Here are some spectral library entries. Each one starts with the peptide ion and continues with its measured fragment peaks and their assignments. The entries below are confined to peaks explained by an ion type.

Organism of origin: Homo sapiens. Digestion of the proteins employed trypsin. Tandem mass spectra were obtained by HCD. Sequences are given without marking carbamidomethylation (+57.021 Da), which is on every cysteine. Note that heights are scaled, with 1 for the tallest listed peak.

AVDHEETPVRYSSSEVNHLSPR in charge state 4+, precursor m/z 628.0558
```
m/z:175.118; y:0.12; assignment:y1
m/z:305.175; y:0.14; assignment:y5(2+)
m/z:359.203; y:0.88; assignment:y3
m/z:362.199; y:0.13; assignment:y6(2+)
m/z:411.731; y:0.13; assignment:y7(2+)
m/z:412.232; y:0.14; assignment:y7(2+)+i
m/z:472.289; y:1.00; assignment:y4
m/z:552.245; y:0.14; assignment:b5
m/z:556.771; y:0.34; assignment:y19(4+)
m/z:557.027; y:0.54; assignment:y19(4+)+i
m/z:585.533; y:0.47; assignment:y20(4+)
m/z:585.783; y:0.75; assignment:y20(4+)+i
m/z:609.344; y:0.56; assignment:y5
m/z:610.318; y:0.13; assignment:y16(3+)
m/z:623.552; y:0.13; assignment:prec-18(4+)
m/z:623.804; y:0.84; assignment:prec-17(4+)
m/z:624.055; y:1.00; assignment:prec-17(4+)+i
m/z:681.278; y:0.15; assignment:b6
m/z:696.340; y:0.28; assignment:y18(3+)
m/z:723.386; y:0.56; assignment:y6
m/z:742.021; y:0.13; assignment:y19(3+)
m/z:742.362; y:0.31; assignment:y19(3+)+i
m/z:780.365; y:0.49; assignment:y20(3+)
m/z:835.882; y:0.14; assignment:b15-17(2+)
m/z:844.379; y:0.48; assignment:b15(2+)
m/z:864.447; y:0.14; assignment:y15(2+)
m/z:893.916; y:0.14; assignment:b16(2+)
m/z:894.412; y:0.24; assignment:b16(2+)+i
m/z:950.934; y:0.37; assignment:b17(2+)
m/z:1119.533; y:0.12; assignment:b20(2+)
```
Assignment confidence: secure, 99%

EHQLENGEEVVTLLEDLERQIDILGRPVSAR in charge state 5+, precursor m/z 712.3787
```
m/z:395.169; y:0.06; assignment:b3
m/z:469.206; y:0.05; assignment:b8(2+)
m/z:484.804; y:0.40; assignment:y9(2+)
m/z:508.257; y:0.10; assignment:b4
m/z:533.727; y:0.12; assignment:b9(2+)
m/z:575.004; y:0.11; assignment:y15(3+)
m/z:583.260; y:0.06; assignment:b10(2+)
m/z:613.349; y:0.10; assignment:y16(3+)
m/z:613.683; y:0.17; assignment:y16(3+)+i
m/z:637.294; y:0.10; assignment:b5
m/z:656.360; y:0.18; assignment:y17(3+)
m/z:694.057; y:0.39; assignment:y18(3+)
m/z:731.752; y:0.36; assignment:y19(3+)
m/z:751.341; y:0.05; assignment:b6
m/z:765.432; y:1.00; assignment:y20(3+)
m/z:798.457; y:0.81; assignment:y21(3+)
m/z:808.367; y:0.11; assignment:b7
m/z:831.478; y:0.24; assignment:y22(3+)
m/z:874.497; y:0.25; assignment:y23(3+)
m/z:920.369; y:0.06; assignment:b8-17
m/z:937.408; y:0.21; assignment:b8
m/z:1048.437; y:0.12; assignment:b9-18
m/z:1066.439; y:0.56; assignment:b9
m/z:1165.506; y:0.21; assignment:b10
```
Assignment confidence: secure, 98%

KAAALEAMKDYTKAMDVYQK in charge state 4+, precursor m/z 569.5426
```
m/z:101.072; y:0.06; assignment:immonium Q
m/z:101.108; y:0.04; assignment:a1
m/z:102.055; y:0.07; assignment:immonium E
m/z:104.053; y:0.10; assignment:immonium M
m/z:115.087; y:0.06; assignment:AA-28 internal
m/z:127.087; y:0.05; assignment:b3-18(2+)
m/z:129.103; y:1.00; assignment:y1-18
m/z:130.087; y:0.11; assignment:y1-17
m/z:136.076; y:0.20; assignment:immonium Y
m/z:143.082; y:0.08; assignment:AA internal
m/z:147.113; y:0.16; assignment:y1
m/z:183.113; y:0.07; assignment:b2-17
m/z:214.119; y:0.09; assignment:AAA internal
m/z:258.145; y:0.09; assignment:y2-17
m/z:275.172; y:0.06; assignment:y2
m/z:292.130; y:0.05; assignment:YQ internal
m/z:325.187; y:0.04; assignment:b4-17
m/z:438.235; y:0.09; assignment:y3
m/z:455.298; y:0.05; assignment:b5
m/z:515.274; y:0.03; assignment:b10(2+)
m/z:537.303; y:0.11; assignment:y4
m/z:565.287; y:0.31; assignment:prec-17(4+)
m/z:565.537; y:0.28; assignment:prec-17(4+)+i
m/z:567.314; y:0.03; assignment:b6-17
m/z:580.288; y:0.03; assignment:b16(3+)
m/z:584.341; y:0.07; assignment:b6
m/z:623.815; y:0.05; assignment:y10(2+)
m/z:638.350; y:0.04; assignment:b7-17
m/z:652.330; y:0.10; assignment:y5
m/z:655.377; y:0.06; assignment:b7
m/z:668.999; y:0.05; assignment:y17(3+)
m/z:681.322; y:0.05; assignment:y11(2+)
m/z:681.826; y:0.08; assignment:y11(2+)+i
m/z:692.677; y:0.07; assignment:y18(3+)
m/z:711.376; y:0.03; assignment:b13(2+)
m/z:716.356; y:0.08; assignment:y19(3+)
m/z:716.691; y:0.14; assignment:y19(3+)+i
m/z:745.373; y:0.08; assignment:y12(2+)
m/z:745.869; y:0.08; assignment:y12(2+)+i
m/z:783.371; y:0.13; assignment:y6
m/z:786.420; y:0.05; assignment:b8
m/z:810.891; y:0.03; assignment:y13(2+)
m/z:846.411; y:0.05; assignment:y14(2+)
m/z:854.408; y:0.17; assignment:y7
m/z:910.934; y:0.08; assignment:y15(2+)
m/z:967.471; y:0.04; assignment:y16(2+)
```
Assignment confidence: secure, 99%

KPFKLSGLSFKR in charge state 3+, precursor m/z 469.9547
```
m/z:101.108; y:0.11; assignment:a1
m/z:120.081; y:0.13; assignment:immonium F
m/z:175.119; y:0.38; assignment:y1
m/z:217.134; y:0.29; assignment:y3-17(2+)
m/z:226.155; y:0.08; assignment:b2
m/z:269.161; y:0.19; assignment:y4(2+)
m/z:303.214; y:0.11; assignment:y2
m/z:373.224; y:0.17; assignment:b3
m/z:397.730; y:0.12; assignment:y7(2+)
m/z:427.255; y:0.22; assignment:y11(3+)
m/z:450.283; y:0.18; assignment:y3
m/z:454.272; y:0.07; assignment:y8(2+)
m/z:463.951; y:0.16; assignment:prec-18(3+)
m/z:464.281; y:0.45; assignment:prec-17(3+)
m/z:486.308; y:0.15; assignment:PFKL internal
m/z:518.320; y:0.35; assignment:y9(2+)
m/z:537.315; y:0.51; assignment:y4
m/z:591.854; y:0.23; assignment:y10(2+)
m/z:631.376; y:0.09; assignment:y11-18(2+)
m/z:640.381; y:1.00; assignment:y11(2+)
m/z:650.403; y:0.07; assignment:y5
m/z:707.421; y:0.23; assignment:y6
m/z:794.453; y:0.49; assignment:y7
m/z:907.537; y:0.39; assignment:y8
m/z:1035.631; y:0.14; assignment:y9
```
Assignment confidence: secure, 99%

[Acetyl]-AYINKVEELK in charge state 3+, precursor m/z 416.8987
```
m/z:102.054; y:0.07; assignment:immonium E
m/z:129.102; y:0.63; assignment:y1-18
m/z:130.086; y:0.21; assignment:y1-17
m/z:136.075; y:0.93; assignment:immonium Y
m/z:147.112; y:0.44; assignment:y1
m/z:200.139; y:0.08; assignment:IN-28 internal
m/z:228.134; y:0.08; assignment:IN internal
m/z:243.145; y:0.16; assignment:NK internal
m/z:249.123; y:1.00; assignment:a2
m/z:249.159; y:0.40; assignment:YI-28 internal
m/z:259.091; y:0.10; assignment:EE internal
m/z:259.110; y:0.07; assignment:b2-18
m/z:260.196; y:0.44; assignment:y2
m/z:277.118; y:0.32; assignment:b2
m/z:277.156; y:0.09; assignment:YI internal
m/z:308.161; y:0.10; assignment:b5-17(2+)
m/z:356.231; y:0.07; assignment:INK internal
m/z:358.162; y:0.11; assignment:VEE internal
m/z:371.229; y:0.09; assignment:y3-18
m/z:373.230; y:0.07; assignment:y6(2+)
m/z:389.240; y:0.10; assignment:y3
m/z:390.203; y:0.05; assignment:b3
m/z:421.737; y:0.10; assignment:y7-17(2+)
m/z:430.246; y:0.43; assignment:y7(2+)
m/z:455.298; y:0.05; assignment:INKV internal
m/z:471.253; y:0.09; assignment:NKVE internal
m/z:478.281; y:0.09; assignment:y8-17(2+)
m/z:486.788; y:0.38; assignment:y8(2+)
m/z:500.274; y:0.10; assignment:y4-18
m/z:518.281; y:0.40; assignment:y4
m/z:519.290; y:0.09; assignment:YINK internal
m/z:559.812; y:0.09; assignment:y9-17(2+)
m/z:568.320; y:0.25; assignment:y9(2+)
m/z:599.345; y:0.06; assignment:y5-18
m/z:617.352; y:0.42; assignment:y5
m/z:713.394; y:0.14; assignment:b6-18
m/z:745.446; y:0.26; assignment:y6
m/z:859.486; y:0.55; assignment:y7
```
Assignment confidence: secure, 99%